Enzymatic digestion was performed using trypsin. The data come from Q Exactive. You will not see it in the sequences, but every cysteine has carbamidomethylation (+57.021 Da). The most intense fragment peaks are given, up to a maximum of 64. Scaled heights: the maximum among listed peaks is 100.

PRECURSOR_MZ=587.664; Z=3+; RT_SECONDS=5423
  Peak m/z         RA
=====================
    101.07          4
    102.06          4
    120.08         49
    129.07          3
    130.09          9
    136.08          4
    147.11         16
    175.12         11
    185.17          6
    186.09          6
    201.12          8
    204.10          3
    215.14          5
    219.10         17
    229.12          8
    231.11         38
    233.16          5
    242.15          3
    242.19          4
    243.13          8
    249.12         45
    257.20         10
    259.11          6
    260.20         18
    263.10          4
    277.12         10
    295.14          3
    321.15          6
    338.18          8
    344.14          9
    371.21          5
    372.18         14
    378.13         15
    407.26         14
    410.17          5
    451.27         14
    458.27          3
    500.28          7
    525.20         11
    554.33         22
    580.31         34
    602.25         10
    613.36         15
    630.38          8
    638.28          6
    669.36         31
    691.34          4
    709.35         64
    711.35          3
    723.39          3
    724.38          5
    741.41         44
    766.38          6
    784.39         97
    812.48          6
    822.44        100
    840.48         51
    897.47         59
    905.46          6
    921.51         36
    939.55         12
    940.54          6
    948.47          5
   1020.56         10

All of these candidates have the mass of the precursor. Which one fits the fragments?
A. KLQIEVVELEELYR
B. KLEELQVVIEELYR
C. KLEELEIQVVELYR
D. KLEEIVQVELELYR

(B)

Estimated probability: 99%
What each peak is: 101.07 -> immonium Q, 102.06 -> immonium E, 136.08 -> immonium Y, 175.12 -> y1, 215.14 -> internal LE-CO, 242.15 -> internal LQ, 242.19 -> b2, 243.13 -> internal LE, 321.15 -> y2-NH3, 338.18 -> y2, 371.21 -> b6^2, 372.18 -> internal LEE, 451.27 -> y3, 500.28 -> b4, 580.31 -> y4, 613.36 -> b5, 691.34 -> y5-H2O, 709.35 -> y5, 723.39 -> b6-H2O, 724.38 -> b6-NH3, 741.41 -> b6, 812.48 -> a7, 822.44 -> y6, 840.48 -> b7, 921.51 -> y7, 939.55 -> b8, 1020.56 -> y8
Likely co-fragmented peptide: EFLDDFFLK/2 at m/z 587.29, with 147.11 -> y1, 260.20 -> y2, 277.12 -> b2, 407.26 -> y3, 554.33 -> y4, 669.36 -> y5, 784.39 -> y6, 897.47 -> y7